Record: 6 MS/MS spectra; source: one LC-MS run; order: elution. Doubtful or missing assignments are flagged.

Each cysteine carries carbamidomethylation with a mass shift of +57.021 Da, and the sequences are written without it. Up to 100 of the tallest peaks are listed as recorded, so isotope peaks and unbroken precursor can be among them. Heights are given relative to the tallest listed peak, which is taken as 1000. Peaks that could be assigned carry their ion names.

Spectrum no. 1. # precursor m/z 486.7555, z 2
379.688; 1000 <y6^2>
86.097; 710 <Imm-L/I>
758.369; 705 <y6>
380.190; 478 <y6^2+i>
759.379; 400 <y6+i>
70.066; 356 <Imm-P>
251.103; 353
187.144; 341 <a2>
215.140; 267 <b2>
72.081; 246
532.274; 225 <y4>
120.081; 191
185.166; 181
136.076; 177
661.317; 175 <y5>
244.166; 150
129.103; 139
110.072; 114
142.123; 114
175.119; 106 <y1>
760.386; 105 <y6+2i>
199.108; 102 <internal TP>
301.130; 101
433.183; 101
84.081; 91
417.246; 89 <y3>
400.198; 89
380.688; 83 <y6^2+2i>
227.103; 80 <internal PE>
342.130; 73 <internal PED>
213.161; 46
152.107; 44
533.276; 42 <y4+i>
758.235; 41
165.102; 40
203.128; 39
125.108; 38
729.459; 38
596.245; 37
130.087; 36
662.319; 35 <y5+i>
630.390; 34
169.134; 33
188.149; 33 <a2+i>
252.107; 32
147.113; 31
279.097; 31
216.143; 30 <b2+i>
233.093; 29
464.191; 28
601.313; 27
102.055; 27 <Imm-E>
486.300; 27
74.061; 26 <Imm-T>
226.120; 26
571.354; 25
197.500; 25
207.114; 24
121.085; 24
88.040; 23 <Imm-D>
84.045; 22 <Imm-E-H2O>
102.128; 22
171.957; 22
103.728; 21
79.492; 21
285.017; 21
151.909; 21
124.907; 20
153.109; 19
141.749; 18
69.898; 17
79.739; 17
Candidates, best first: {"LTPEDIER": 0.70}

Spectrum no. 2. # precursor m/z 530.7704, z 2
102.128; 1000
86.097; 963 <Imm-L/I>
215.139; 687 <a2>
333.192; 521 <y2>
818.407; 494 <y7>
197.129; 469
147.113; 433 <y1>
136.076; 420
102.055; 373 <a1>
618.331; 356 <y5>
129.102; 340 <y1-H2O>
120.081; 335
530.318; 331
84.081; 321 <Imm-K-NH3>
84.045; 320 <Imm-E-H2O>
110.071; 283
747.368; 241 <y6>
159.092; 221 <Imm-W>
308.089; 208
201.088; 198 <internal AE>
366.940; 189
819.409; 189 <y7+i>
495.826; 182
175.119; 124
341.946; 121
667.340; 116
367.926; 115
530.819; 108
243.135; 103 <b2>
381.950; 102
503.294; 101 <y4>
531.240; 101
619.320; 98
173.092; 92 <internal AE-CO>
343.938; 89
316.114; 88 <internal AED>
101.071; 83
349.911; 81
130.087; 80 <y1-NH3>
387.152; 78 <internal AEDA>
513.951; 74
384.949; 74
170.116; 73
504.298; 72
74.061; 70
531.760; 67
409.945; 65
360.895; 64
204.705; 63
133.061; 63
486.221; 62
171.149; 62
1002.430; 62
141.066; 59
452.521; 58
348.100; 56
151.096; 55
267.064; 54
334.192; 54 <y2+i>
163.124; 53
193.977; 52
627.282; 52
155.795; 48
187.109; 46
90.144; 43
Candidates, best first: {"ELAEDAVWK": 0.95}
Modified residues: none; Theoretical neutral mass: 1059.5237 Da; Bond coverage: 6 of 8

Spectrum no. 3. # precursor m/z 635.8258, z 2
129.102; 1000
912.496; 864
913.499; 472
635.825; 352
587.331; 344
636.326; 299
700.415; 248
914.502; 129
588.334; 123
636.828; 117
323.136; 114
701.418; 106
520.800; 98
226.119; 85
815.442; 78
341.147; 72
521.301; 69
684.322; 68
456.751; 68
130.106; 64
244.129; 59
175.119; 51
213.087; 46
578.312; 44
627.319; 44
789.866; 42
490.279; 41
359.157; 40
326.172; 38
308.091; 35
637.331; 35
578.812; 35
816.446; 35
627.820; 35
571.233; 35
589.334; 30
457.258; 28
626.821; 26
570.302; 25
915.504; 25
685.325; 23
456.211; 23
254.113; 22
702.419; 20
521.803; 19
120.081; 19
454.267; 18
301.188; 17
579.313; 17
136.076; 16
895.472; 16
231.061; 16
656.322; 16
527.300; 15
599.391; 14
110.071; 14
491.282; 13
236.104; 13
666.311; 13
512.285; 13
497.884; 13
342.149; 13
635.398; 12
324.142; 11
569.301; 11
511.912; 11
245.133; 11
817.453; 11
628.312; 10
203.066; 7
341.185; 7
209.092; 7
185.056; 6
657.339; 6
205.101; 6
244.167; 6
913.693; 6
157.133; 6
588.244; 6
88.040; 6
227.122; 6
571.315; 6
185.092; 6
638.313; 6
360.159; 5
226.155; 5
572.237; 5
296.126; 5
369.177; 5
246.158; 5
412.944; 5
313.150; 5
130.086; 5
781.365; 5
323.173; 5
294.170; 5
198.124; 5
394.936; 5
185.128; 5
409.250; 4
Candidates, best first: no reliable match

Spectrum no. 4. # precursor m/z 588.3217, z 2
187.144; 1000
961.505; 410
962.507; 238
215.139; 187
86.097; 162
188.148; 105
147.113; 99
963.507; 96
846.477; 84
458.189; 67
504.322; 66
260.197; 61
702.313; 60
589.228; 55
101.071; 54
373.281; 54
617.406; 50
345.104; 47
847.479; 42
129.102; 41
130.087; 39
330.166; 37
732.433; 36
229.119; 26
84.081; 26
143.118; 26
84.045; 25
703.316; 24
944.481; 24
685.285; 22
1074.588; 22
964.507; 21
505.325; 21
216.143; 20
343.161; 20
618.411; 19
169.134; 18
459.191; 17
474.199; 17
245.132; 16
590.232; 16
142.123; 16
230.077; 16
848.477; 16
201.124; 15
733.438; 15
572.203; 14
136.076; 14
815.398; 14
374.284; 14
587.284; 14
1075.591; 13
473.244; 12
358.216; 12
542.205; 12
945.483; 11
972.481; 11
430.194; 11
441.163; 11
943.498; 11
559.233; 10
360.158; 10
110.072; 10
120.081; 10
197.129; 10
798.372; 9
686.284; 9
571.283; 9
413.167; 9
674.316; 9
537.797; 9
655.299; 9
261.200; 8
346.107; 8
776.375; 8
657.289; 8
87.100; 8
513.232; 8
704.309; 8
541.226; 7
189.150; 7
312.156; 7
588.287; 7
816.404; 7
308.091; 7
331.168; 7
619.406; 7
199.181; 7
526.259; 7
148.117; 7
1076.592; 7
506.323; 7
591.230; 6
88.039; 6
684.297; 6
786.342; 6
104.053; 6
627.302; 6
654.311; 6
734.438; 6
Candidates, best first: unidentified

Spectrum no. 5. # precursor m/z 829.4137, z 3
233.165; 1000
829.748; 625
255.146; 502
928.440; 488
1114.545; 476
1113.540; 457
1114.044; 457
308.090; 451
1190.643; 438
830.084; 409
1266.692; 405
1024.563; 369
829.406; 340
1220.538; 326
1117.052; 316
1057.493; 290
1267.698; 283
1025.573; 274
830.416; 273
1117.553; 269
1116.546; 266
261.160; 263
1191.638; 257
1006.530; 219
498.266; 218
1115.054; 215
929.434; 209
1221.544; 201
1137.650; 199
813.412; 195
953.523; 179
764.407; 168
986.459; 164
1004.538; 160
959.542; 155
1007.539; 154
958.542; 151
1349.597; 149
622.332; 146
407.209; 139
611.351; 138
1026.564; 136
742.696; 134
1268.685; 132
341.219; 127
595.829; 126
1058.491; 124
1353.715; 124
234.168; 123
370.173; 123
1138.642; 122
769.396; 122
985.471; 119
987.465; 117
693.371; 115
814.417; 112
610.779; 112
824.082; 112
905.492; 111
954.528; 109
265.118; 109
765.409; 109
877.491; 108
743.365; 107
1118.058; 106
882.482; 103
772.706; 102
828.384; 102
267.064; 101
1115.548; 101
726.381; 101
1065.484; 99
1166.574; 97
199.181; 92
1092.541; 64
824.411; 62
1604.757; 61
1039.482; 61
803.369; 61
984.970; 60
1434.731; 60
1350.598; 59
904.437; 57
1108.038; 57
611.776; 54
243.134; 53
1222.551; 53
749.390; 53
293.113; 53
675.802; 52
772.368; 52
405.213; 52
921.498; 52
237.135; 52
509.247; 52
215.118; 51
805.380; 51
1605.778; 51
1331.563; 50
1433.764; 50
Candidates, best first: no peptide assigned

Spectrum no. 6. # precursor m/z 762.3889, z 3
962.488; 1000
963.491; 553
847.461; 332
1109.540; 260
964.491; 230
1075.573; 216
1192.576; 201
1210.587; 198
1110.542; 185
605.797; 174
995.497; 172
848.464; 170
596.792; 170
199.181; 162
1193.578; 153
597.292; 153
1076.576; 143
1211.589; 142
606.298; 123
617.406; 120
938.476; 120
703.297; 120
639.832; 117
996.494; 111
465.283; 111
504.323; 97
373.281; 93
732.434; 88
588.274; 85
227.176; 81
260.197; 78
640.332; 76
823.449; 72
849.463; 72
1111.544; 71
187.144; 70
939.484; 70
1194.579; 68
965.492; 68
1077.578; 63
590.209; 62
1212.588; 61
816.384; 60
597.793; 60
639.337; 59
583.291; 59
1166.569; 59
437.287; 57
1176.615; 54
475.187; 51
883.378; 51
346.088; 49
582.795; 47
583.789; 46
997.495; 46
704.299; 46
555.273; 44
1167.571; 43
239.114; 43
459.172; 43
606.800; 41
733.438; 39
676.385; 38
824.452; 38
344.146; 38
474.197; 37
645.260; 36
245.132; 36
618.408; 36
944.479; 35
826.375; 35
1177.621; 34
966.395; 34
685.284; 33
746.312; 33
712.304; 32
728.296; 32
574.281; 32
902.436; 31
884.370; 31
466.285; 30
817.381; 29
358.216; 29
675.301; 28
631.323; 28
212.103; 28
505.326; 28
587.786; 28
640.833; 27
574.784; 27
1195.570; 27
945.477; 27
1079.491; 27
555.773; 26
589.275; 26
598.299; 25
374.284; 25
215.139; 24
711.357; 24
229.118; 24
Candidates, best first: none found

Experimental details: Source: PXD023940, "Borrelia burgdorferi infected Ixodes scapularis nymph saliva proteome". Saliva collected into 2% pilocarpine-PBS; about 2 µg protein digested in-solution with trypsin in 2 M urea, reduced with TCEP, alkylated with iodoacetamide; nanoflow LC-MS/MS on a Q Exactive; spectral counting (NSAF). The sample: organism: Ixodes scapularis; material: saliva. Protease for the digest: trypsin. Tandem mass spectra were obtained on Q Exactive.